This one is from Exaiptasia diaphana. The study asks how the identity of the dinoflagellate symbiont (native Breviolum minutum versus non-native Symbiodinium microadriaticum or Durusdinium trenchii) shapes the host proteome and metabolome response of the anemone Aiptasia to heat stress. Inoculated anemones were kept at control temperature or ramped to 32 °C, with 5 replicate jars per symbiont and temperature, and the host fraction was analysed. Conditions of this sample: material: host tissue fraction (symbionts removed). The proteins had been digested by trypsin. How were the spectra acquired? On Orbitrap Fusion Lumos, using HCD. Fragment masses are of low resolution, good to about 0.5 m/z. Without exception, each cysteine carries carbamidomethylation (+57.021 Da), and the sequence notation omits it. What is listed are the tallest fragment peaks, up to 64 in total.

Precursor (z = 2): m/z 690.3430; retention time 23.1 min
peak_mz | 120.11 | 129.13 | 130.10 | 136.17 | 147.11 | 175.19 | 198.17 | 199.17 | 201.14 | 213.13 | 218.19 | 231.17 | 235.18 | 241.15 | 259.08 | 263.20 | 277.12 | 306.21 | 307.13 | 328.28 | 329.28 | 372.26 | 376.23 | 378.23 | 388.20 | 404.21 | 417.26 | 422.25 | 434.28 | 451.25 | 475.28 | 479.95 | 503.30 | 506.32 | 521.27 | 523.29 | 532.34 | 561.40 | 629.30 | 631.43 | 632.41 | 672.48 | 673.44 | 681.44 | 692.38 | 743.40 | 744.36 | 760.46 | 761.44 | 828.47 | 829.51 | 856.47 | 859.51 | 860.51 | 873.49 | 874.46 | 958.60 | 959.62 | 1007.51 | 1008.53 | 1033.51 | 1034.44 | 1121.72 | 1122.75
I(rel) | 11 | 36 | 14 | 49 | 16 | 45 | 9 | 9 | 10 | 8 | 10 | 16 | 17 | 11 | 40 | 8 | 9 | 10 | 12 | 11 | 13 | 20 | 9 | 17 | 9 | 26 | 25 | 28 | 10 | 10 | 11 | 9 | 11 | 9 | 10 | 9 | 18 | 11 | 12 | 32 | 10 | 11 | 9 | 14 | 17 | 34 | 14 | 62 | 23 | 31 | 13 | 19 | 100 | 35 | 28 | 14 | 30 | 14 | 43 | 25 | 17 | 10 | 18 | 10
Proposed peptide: EEYVVEVDGGKR
Posterior probability: 0.99
Runners-up: nothing close
Calculated monoisotopic mass: 1378.6729 Da | Intensity explained: 56% | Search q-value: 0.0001 | Organism: Exaiptasia diaphana | Measured neutral mass: 1378.671 Da
Identified fragments:
| m/z | ion |
|---|---|
| 175.19 | y1 +R |
| 417.26 | y4 +GGK |
| 532.34 | y5 +D |
| 631.43 | y6 +V |
| 760.46 | y7 +E |
| 859.51 | y8 +V |
| 958.60 | y9 +V |
| 479.95 | y9++ |
| 1121.72 | y10 +Y |
| 561.40 | y10++ |
| 259.08 | b2 +EE |
| 422.25 | b3 +Y |
| 521.27 | b4 +V |
| 743.40 | y7-NH3 |
| 241.15 | b2-H2O |
| 404.21 | b3-H2O |
| 503.30 | b4-H2O |
| 231.17 | a2 |
| 681.44 | precursor-H2O++ |
| 136.17 | immonium Y |
| 632.41 | y6 13C |
| 744.36 | y7-NH3 13C |
| 761.44 | y7 13C |
| 860.51 | y8 13C |
| 959.62 | y9 13C |
| 1122.75 | y10 13C |